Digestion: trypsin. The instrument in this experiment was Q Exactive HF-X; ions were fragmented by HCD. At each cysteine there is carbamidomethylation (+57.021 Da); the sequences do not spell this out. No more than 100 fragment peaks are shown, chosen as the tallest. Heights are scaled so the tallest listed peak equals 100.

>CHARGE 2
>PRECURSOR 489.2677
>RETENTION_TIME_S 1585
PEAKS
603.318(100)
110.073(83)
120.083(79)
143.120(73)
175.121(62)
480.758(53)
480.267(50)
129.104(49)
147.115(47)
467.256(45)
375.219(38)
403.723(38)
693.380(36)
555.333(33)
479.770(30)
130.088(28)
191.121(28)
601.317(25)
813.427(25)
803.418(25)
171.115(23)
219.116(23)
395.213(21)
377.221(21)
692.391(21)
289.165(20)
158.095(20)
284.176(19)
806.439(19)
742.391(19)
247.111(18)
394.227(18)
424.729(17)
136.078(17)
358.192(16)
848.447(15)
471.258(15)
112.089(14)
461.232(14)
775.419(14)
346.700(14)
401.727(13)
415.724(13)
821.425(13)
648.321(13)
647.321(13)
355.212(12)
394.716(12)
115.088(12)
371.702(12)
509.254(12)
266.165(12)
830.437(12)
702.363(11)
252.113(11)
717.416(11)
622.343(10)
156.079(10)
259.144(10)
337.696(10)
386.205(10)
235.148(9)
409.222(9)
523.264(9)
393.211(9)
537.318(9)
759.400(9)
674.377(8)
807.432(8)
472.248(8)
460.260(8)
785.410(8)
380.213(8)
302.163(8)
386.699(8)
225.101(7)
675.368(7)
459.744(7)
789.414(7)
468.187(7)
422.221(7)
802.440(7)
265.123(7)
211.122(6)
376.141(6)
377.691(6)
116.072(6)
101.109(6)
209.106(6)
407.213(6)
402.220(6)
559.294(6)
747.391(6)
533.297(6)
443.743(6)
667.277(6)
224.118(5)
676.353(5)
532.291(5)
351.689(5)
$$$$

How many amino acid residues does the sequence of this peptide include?
Its length is 8 residues.

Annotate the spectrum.
175.121 = y1 +R; 377.221 = y3 +TT; 603.318 = y5 +PE; 302.163 = y5^2; 380.213 = y6^2 +R; 219.116 = b2 +FA; 375.219 = b3 +R; 601.317 = b5 +PE; 702.363 = b6 +T; 351.689 = b6^2; 803.418 = b7 +T; 158.095 = y1-NH3; 259.144 = y2-NH3; 742.391 = y6-NH3; 371.702 = y6-NH3^2; 813.427 = y7-NH3; 407.213 = y7-NH3^2; 358.192 = b3-NH3; 785.410 = b7-H2O; 393.211 = b7-H2O^2; 191.121 = a2; 775.419 = a7; 480.267 = precursor-H2O^2; 480.758 = precursor-NH3^2; 112.089 = imm. R-NH3; 120.083 = imm. F

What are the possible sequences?
FARPETTR [99%]

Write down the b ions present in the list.
b2, b3, b5, b6 and b7.

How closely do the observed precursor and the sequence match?
theoretical_mz=489.2618; error=+12.1 ppm.